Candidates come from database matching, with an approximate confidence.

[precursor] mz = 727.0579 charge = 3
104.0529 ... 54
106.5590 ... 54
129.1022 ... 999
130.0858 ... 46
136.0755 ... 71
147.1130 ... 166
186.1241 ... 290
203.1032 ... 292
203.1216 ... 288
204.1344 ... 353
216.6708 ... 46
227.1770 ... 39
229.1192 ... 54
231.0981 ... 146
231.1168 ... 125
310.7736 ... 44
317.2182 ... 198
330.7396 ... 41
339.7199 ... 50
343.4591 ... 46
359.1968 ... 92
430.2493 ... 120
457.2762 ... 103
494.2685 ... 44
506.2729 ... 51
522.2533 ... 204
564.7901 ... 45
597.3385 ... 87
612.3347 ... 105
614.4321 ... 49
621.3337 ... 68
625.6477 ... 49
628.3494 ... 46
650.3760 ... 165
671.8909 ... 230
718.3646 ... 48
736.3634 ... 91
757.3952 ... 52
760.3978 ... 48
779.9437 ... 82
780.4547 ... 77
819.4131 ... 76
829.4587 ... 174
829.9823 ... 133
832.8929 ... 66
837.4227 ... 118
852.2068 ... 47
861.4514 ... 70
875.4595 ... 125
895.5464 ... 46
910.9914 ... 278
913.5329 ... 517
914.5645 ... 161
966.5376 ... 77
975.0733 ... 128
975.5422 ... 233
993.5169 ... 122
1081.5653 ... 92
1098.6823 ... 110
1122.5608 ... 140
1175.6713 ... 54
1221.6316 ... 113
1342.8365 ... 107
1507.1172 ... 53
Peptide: TEKYVDTPFGKPSDALILGK
Conf.: 99%
Error: -2.5 ppm
Bonds covered: 11 of 19
Taxon: Homo sapiens
Observed mass: 2178.152 Da
Residues whose order the peaks leave open: T1-E2, P8-K11, P12-D14, A15-I17
Peak labels: [(129.1022, "y1-H2O"), (130.0858, "y1-NH3"), (136.0755, "imm Y"), (147.1130, "y1"), (186.1241, "y2-H2O"), (203.1032, "a2"), (204.1344, "y2"), (231.0981, "b2"), (317.2182, "y3"), (359.1968, "b3"), (457.2762, "y9++"), (522.2533, "b4"), (614.4321, "y6"), (621.3337, "b5"), (671.8909, "y13++"), (736.3634, "b6"), (829.4587, "y16++"), (910.9914, "y17++"), (913.5329, "y9"), (966.5376, "y18-NH3++")]

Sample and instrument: Taxonomy: Homo sapiens. Proteolysis was carried out with trypsin. Fragmentation technique: HCD.